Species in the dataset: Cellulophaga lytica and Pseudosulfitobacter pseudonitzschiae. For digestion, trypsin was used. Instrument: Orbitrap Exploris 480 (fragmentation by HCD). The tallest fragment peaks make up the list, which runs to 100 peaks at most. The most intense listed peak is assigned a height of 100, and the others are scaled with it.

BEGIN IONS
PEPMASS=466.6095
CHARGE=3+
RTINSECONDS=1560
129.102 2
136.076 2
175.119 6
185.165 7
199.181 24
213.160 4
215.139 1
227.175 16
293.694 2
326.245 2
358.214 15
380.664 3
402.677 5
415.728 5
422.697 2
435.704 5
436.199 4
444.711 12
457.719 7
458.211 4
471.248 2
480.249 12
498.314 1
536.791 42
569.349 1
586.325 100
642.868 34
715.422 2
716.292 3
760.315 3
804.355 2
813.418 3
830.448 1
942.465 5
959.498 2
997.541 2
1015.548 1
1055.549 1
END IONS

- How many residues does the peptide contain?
  12 residues in total.

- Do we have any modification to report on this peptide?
  Negative.

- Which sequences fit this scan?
  ILVIEDEAAIRR
Estimated confidence: 99%

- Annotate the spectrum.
  586.325	y10(2+)
536.791	y9(2+)
642.868	y11(2+)
199.181	a2
227.175	b2
358.214	y6(2+)
480.249	y8(2+)
185.165	int(LV-CO)
175.119	y1
415.728	y7(2+)
942.465	y8-NH3
213.160	int(LV)
813.418	y7-NH3
293.694	y5(2+)
959.498	y8
471.248	y8-H2O(2+)
326.245	b3
715.422	y6
1055.549	y9-NH3
569.349	y5-NH3
830.448	y7
498.314	y4-NH3

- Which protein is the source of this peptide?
  Putative two component, sigma54 specific, transcriptional regulator (Celly_0328, F0RHQ4, Cellulophaga lytica), residues 4 to 15.

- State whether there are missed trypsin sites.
  Uncut after R11; total 1.

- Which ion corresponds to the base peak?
  The signal at m/z 586.325 is annotated y10(2+): the last 10 residues (VIEDEAAIRR), charge 2+.

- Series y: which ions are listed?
  y1, y5, y6, y7, y8, y9, y10 and y11.